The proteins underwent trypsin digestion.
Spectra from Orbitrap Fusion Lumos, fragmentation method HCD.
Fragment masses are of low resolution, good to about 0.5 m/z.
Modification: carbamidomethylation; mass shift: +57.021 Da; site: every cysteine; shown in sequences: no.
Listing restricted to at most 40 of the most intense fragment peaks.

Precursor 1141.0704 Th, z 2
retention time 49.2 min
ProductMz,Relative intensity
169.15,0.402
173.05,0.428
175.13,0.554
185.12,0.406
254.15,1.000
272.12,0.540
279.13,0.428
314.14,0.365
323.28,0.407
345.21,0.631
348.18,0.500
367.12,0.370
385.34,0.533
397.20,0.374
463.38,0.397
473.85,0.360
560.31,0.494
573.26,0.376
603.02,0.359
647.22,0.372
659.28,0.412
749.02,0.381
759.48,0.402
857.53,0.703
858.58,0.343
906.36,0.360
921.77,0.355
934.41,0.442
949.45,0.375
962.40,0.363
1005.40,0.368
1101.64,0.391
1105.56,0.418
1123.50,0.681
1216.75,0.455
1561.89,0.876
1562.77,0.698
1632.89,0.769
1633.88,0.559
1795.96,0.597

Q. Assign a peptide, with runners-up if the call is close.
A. ATVLTYASEEDEDALLREQK (99%)

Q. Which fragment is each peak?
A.
mz,ion
173.05,b2
254.15,b3-H2O
272.12,b3
385.34,b4
560.31,y4
857.53,y7
858.58,y7 isotope
1101.64,y9
1105.56,y19 2+
1216.75,y10
1561.89,y13
1562.77,y13 isotope
1632.89,y14
1633.88,y14 isotope
1795.96,y15

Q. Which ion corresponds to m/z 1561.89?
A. Identity of m/z 1561.89: y13 - the last 13 residues (SEEDEDALLREQK), charge 1+.

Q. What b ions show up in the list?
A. b2, b3 and b4.

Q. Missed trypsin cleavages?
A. Missed sites: 1, after R17.

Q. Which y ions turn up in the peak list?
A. y4, y7, y9, y10, y13, y14, y15 and y19.